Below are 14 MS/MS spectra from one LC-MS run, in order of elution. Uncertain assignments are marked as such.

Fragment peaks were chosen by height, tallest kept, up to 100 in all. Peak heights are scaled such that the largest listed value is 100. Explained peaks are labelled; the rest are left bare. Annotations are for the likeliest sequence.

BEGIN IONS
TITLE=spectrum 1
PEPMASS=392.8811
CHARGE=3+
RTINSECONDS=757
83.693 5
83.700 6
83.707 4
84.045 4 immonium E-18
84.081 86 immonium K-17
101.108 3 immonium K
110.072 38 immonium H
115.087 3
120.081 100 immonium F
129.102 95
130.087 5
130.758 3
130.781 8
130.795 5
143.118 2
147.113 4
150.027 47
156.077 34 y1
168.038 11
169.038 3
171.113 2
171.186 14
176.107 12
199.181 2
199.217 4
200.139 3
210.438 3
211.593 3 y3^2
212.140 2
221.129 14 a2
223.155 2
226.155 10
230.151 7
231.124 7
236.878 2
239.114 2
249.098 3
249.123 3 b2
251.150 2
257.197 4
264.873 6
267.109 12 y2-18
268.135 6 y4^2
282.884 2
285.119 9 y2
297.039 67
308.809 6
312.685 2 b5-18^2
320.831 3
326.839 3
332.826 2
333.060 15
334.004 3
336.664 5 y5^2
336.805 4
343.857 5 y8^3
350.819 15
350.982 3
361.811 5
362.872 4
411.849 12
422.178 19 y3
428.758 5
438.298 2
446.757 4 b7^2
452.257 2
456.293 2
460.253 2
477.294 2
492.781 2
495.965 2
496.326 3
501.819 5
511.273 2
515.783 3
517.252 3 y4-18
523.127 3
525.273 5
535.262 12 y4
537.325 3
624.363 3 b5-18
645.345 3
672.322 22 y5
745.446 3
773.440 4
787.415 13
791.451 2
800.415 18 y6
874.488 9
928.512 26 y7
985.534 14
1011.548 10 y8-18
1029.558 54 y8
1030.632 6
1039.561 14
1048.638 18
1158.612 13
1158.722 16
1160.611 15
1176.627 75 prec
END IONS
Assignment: FTKKHIHEH [confident, 99%]

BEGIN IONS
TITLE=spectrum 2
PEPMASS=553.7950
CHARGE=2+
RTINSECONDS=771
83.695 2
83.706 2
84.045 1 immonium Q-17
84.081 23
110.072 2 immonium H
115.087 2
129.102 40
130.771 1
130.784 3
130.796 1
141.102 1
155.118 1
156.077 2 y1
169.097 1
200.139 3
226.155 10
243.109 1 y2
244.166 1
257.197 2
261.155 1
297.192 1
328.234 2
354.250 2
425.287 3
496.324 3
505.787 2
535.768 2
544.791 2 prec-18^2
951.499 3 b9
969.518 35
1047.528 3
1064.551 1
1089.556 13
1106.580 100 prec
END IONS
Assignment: RPRPGQATSH [possible, 50%] or other [possible, 50%]

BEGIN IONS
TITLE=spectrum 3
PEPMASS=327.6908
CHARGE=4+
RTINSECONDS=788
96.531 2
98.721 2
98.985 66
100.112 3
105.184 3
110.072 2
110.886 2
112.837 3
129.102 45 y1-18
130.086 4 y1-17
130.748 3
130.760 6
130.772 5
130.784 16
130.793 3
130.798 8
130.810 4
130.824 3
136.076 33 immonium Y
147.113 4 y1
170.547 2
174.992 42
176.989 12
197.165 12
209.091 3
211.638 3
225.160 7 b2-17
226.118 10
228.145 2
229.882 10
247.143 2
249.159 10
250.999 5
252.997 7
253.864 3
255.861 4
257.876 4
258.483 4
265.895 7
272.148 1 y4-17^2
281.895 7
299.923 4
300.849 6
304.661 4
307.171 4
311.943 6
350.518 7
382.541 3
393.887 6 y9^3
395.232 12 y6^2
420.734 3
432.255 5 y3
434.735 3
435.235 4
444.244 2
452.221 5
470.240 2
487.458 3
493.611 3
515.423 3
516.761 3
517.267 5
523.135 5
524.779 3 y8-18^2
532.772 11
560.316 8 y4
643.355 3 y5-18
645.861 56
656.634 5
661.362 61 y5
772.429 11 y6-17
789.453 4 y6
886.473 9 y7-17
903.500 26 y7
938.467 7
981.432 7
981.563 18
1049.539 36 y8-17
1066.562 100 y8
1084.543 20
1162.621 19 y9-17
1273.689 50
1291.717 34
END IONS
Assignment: KIYNKTQREK [confident, 99%]

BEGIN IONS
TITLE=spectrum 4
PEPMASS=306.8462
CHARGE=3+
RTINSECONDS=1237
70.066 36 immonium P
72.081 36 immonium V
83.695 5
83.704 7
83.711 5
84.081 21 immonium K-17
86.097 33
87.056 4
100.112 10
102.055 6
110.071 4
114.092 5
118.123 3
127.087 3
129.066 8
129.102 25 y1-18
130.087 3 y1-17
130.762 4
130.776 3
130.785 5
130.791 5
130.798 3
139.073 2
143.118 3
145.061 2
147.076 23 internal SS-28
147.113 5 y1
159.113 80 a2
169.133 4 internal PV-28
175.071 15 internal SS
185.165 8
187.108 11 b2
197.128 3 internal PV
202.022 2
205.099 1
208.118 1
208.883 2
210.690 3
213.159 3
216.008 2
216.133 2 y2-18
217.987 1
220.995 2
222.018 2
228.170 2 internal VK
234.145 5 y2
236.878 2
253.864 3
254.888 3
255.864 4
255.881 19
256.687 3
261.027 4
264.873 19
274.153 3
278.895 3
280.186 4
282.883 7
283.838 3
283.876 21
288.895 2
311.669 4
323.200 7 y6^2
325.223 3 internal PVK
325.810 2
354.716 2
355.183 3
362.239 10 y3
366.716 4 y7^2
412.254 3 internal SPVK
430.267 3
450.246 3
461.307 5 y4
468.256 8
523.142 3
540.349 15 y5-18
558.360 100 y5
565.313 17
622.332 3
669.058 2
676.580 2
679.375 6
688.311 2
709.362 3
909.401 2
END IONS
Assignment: SVSSPVKSK [confident, 99%]

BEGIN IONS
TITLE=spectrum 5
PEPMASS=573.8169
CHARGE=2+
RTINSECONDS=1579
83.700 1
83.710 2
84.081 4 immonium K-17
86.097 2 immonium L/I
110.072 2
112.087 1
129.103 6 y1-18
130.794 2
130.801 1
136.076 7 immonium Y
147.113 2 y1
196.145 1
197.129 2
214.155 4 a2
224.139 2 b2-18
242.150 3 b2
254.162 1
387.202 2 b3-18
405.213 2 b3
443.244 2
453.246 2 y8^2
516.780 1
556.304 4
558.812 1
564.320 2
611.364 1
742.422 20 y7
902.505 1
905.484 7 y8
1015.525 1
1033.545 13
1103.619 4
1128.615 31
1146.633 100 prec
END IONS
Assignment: QLYPNNKAAK [probable, 90%]

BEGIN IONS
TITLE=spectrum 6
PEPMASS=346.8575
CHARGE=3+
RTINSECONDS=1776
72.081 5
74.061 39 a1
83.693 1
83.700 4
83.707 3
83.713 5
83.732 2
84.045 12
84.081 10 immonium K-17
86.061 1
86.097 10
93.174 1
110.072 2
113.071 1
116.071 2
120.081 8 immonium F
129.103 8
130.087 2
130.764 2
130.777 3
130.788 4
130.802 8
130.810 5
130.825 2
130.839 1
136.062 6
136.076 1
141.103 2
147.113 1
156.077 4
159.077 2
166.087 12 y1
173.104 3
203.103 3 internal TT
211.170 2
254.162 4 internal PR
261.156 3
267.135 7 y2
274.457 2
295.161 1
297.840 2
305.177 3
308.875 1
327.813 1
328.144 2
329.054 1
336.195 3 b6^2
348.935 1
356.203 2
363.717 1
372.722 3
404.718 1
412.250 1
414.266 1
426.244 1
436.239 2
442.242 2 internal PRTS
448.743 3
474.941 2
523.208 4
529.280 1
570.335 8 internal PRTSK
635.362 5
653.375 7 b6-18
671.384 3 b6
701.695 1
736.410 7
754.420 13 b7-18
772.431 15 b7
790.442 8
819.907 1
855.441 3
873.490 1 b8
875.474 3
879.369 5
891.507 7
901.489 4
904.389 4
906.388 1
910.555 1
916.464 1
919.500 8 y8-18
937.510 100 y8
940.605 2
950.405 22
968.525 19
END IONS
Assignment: TPRTSKTTF [probable, 95%]

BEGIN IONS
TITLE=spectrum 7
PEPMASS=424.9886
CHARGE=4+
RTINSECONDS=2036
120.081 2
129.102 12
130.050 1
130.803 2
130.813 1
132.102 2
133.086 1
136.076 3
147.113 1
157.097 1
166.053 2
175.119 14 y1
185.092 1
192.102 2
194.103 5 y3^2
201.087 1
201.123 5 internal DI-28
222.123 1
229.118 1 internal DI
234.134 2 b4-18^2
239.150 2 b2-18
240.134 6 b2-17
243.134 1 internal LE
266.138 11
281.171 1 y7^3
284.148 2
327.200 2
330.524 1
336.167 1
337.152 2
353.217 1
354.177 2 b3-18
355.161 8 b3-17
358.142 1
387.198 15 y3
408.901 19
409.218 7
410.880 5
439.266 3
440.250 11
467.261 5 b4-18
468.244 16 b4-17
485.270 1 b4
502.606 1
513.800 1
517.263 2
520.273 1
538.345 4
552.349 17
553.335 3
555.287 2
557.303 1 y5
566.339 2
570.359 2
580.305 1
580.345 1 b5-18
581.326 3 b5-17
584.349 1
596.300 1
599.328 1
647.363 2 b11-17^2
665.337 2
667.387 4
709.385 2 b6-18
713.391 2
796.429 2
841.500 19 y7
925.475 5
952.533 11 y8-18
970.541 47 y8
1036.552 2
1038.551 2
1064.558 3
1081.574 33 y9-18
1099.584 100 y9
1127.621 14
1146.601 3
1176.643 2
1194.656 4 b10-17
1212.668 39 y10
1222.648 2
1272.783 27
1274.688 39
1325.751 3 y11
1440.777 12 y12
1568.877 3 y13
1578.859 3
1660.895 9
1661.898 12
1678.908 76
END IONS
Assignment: QKDILEEKRAVPDR [confident, 99%]

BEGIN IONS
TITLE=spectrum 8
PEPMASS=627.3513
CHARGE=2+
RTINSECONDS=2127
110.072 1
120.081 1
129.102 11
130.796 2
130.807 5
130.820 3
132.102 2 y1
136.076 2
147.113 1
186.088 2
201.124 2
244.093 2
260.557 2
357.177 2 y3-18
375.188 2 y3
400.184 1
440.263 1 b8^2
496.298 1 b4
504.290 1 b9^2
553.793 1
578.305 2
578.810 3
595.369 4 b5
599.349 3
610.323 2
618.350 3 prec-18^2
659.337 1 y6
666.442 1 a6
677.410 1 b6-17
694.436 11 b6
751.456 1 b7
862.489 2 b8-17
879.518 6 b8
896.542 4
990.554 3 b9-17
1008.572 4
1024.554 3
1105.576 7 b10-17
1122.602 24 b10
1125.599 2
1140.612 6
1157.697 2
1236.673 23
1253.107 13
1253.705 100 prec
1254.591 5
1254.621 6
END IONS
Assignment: NPRKVVGQQDL [confident, 99%]

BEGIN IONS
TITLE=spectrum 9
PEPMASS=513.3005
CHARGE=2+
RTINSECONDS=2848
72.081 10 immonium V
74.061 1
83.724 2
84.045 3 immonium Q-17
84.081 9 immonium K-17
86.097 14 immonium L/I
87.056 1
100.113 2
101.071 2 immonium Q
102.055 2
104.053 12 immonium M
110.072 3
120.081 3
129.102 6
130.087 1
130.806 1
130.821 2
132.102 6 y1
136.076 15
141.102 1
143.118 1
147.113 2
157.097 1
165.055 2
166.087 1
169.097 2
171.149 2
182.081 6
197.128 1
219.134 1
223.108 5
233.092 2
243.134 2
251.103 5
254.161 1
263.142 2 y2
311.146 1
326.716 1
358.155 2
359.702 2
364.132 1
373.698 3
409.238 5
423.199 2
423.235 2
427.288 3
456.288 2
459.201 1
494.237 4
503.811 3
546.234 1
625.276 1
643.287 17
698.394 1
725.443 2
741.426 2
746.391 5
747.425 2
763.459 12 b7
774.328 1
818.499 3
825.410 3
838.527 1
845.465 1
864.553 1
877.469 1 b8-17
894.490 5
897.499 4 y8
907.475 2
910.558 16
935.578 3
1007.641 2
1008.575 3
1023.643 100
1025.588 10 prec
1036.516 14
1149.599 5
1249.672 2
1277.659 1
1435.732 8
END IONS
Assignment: KPRPGVQML [probable, 90%]
Probable second peptide in the scan: YSMPSTHAM, 2+, precursor 512.72. Ions: 251.10: b2, 358.16: y3, 459.20: y4, 546.23: y5, 643.29: y6, 774.33: y7

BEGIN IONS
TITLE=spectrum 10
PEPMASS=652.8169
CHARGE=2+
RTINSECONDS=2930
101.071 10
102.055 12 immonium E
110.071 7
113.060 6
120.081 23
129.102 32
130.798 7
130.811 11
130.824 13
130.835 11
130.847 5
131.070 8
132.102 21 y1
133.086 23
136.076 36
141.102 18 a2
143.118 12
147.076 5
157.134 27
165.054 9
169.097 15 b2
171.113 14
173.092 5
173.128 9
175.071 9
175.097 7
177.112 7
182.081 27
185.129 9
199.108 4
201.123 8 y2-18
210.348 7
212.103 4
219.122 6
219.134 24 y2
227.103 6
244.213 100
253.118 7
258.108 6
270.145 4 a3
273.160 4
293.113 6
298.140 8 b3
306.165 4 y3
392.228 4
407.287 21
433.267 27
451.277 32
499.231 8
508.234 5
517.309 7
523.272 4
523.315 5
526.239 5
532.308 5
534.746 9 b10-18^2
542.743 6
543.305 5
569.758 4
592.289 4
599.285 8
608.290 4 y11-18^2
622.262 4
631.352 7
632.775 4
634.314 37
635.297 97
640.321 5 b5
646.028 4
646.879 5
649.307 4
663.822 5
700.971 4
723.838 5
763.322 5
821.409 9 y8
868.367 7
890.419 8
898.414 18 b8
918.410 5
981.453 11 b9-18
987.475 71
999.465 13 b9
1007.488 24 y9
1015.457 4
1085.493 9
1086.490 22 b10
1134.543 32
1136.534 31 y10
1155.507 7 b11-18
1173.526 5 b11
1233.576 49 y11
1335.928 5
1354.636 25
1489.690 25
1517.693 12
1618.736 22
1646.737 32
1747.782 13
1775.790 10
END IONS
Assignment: APEWRNGSTSSL [confident, 99%]

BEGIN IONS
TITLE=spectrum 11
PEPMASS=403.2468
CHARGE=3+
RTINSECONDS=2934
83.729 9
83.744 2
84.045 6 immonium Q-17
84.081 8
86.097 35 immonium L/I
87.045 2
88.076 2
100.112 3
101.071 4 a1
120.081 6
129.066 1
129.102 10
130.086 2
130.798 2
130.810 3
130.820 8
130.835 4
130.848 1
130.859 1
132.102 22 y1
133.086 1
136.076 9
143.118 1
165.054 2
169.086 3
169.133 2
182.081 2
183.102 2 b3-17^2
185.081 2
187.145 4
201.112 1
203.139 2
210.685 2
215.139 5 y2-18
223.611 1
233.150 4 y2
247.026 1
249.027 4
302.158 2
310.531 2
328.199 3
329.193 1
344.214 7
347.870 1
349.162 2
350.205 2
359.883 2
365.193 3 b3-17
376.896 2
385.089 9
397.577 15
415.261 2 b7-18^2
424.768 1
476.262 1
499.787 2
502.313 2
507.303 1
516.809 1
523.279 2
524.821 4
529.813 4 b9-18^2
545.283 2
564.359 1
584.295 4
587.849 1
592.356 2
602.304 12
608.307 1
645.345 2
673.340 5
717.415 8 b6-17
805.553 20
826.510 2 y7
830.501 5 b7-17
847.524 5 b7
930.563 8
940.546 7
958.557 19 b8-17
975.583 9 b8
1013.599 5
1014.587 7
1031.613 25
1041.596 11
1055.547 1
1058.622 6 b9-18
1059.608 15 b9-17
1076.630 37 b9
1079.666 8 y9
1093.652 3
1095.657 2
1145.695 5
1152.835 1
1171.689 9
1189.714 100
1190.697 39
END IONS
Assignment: QPRPVRIQTL [confident, 99%]

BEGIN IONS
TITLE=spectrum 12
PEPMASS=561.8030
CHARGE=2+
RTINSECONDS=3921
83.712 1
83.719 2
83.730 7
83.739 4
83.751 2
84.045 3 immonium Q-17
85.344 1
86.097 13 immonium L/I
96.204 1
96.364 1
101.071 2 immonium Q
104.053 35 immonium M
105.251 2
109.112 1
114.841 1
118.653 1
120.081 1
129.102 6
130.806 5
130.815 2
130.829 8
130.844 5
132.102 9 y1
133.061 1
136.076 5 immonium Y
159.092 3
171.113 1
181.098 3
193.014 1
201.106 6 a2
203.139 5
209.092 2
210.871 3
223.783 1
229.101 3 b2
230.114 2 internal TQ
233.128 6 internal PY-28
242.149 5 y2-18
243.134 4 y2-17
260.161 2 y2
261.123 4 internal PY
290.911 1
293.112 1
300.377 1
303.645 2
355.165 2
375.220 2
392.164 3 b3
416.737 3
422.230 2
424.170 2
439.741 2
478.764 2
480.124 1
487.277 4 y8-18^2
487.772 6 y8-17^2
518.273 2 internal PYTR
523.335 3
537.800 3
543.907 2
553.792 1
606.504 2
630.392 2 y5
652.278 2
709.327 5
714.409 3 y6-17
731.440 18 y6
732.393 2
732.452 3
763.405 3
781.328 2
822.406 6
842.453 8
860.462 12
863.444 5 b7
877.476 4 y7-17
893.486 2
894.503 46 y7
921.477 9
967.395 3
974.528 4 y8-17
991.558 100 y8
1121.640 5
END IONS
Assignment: MPYTRLTQL [confident, 99%]

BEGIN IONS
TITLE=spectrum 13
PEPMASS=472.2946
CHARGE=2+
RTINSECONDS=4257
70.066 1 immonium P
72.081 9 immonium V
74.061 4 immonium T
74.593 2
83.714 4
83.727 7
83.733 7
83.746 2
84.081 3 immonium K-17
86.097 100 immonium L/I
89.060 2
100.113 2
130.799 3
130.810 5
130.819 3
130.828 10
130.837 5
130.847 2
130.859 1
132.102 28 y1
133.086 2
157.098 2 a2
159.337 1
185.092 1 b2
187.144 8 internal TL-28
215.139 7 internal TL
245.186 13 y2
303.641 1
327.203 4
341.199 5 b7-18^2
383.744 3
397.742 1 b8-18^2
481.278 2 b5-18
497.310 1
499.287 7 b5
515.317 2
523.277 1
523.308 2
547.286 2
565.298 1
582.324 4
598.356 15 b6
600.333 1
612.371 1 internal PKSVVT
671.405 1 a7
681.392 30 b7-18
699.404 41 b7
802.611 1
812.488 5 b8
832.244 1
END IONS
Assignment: SPKSVVTLL [probable, 95%]

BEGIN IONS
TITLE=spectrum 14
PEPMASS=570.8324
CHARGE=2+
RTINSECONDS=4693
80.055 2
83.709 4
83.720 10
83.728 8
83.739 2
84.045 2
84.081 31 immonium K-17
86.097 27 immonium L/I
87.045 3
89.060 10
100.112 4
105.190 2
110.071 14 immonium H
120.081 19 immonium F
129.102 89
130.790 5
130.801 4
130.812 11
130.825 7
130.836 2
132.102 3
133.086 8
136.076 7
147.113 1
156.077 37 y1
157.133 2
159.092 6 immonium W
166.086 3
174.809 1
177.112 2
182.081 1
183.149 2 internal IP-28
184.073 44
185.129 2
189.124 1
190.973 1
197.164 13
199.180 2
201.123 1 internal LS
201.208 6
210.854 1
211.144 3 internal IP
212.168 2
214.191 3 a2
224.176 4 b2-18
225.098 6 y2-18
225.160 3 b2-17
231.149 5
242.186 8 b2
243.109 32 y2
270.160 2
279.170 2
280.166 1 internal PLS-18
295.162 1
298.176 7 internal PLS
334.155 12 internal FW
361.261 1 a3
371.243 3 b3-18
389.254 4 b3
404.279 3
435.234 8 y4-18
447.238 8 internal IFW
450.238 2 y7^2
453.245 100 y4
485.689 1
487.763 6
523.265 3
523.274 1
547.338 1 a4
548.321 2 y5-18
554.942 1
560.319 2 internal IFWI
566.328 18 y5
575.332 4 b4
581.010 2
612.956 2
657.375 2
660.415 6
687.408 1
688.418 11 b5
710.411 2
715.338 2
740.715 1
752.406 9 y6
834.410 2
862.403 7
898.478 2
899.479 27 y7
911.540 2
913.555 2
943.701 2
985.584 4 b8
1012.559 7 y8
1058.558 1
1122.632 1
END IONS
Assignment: KIFWIPLSH [confident, 99%]

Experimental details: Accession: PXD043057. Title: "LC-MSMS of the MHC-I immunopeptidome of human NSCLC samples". The sample material stems from Homo sapiens. Data were acquired on peptides that had not been treated with a protease. Instrument | orbitrap.